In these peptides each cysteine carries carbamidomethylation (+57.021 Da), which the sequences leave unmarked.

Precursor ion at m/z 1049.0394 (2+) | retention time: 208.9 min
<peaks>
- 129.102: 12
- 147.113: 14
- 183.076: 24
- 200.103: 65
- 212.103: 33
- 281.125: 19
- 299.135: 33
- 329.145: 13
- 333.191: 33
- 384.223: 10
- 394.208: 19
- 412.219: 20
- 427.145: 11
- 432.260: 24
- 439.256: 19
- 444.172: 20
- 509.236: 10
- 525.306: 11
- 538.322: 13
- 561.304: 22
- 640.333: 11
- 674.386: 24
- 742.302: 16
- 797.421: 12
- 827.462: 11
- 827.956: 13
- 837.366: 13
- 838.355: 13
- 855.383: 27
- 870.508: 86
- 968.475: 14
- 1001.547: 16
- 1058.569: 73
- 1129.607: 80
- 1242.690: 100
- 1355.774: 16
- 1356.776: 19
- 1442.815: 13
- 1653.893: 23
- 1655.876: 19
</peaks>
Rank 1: AQEDPNSIIAGMPVLEVWK - 0.99
PTMs: none; Elemental formula: C94H149N23O29S; Precursor mass error: +1.4 ppm; Bond coverage: 15 of 18; Source protein: NAD(P) transhydrogenase, mitochondrial (NNT, Q13423); Position in protein: 1016-1034; Stretches of unproven order: A1-Q2, P5-N6, P13-V14
Peak identities:
<peaks>
- 129.102: 12 <y1-H2O>
- 147.113: 14 <y1>
- 183.076: 24 <b2-NH3>
- 200.103: 65 <b2>
- 212.103: 33 <int PN>
- 281.125: 19 <int PNS-H2O>
- 299.135: 33 <int PNS>
- 329.145: 13 <b3>
- 333.191: 33 <y2>
- 384.223: 10 <unassigned>
- 394.208: 19 <unassigned>
- 412.219: 20 <int PNSI>
- 427.145: 11 <b4-NH3>
- 432.260: 24 <y3>
- 439.256: 19 <int PVLE>
- 444.172: 20 <b4>
- 509.236: 10 <unassigned>
- 525.306: 11 <int PNSII>
- 538.322: 13 <int PVLEV>
- 561.304: 22 <y4>
- 640.333: 11 <unassigned>
- 674.386: 24 <y5>
- 742.302: 16 <b7>
- 797.421: 12 <unassigned>
- 827.462: 11 <y15²⁺>
- 827.956: 13 <y15²⁺ 13C>
- 837.366: 13 <b8-H2O>
- 838.355: 13 <b8-NH3>
- 855.383: 27 <b8>
- 870.508: 86 <y7>
- 968.475: 14 <b9>
- 1001.547: 16 <y8>
- 1058.569: 73 <y9>
- 1129.607: 80 <y10>
- 1242.690: 100 <y11>
- 1355.774: 16 <y12>
- 1356.776: 19 <y12 13C>
- 1442.815: 13 <y13>
- 1653.893: 23 <y15>
- 1655.876: 19 <unassigned>
</peaks>

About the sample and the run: Species: Homo sapiens. Fragmentation | HCD.